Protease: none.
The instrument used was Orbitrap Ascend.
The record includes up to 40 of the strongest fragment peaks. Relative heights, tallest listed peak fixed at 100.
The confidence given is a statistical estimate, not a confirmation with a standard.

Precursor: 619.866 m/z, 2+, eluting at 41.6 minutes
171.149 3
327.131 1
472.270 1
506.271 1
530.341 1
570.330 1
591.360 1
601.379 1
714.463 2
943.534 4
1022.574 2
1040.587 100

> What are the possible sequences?
VVPGGDLAKVQR
Assignment confidence: very strong

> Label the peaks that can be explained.
530.341 y4, 601.379 y5, 714.463 y6, 943.534 y9, 472.270 y9²⁺, 1040.587 y10, 570.330 y11²⁺, 1022.574 y10-H2O, 171.149 a2, 327.131 PGGD internal

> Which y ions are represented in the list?
y4, y5, y6, y9, y10 and y11.